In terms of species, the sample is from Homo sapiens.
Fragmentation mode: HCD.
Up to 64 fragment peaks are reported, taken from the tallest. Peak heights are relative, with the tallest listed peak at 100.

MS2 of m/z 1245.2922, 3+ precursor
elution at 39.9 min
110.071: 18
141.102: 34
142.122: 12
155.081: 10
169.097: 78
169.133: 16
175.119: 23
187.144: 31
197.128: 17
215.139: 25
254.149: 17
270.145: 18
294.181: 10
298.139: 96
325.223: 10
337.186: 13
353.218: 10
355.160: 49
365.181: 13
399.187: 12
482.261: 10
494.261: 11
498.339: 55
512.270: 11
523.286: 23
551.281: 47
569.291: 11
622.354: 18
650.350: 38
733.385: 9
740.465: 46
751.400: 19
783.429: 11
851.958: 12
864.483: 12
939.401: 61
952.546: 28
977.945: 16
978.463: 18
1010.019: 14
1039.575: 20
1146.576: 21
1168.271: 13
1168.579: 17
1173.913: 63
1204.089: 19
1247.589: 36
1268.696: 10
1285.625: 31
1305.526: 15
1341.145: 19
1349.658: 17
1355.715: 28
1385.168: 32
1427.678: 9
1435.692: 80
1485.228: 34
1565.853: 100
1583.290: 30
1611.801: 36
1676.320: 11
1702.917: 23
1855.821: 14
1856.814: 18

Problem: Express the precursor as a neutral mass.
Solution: The expression (m/z − 1.00728) × 3 evaluates to 3732.855 Da.

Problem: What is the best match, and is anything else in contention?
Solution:
1. ITPAEGPVVTAQYDC(+57.02)LGC(+57.02)VHPISTQSPDLEPILR [almost certain]

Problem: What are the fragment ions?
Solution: [(175.119, "y1"), (498.339, "y4"), (740.465, "y6"), (952.546, "y8"), (1039.575, "y9"), (1355.715, "y12"), (1565.853, "y14"), (783.429, "y14²⁺"), (1702.917, "y15"), (851.958, "y15²⁺"), (1010.019, "y18²⁺"), (1146.576, "y20²⁺"), (1204.089, "y21²⁺"), (1285.625, "y22²⁺"), (1349.658, "y23²⁺"), (1385.168, "y24²⁺"), (1435.692, "y25²⁺"), (1485.228, "y26²⁺"), (1583.290, "y28²⁺"), (1611.801, "y29²⁺"), (1676.320, "y30²⁺"), (1173.913, "y32³⁺"), (215.139, "b2"), (512.270, "b5"), (569.291, "b6"), (864.483, "b9"), (1341.145, "y23-NH3²⁺"), (197.128, "b2-H2O"), (294.181, "b3-H2O"), (494.261, "b5-H2O"), (551.281, "b6-H2O"), (187.144, "a2"), (141.102, "int PA-CO"), (155.081, "int GP"), (169.097, "int PA"), (254.149, "int GPV"), (270.145, "int TPA"), (298.139, "int PAE"), (353.218, "int GPVV"), (355.160, "int PAEG"), (399.187, "int TPAE"), (110.071, "H immonium")]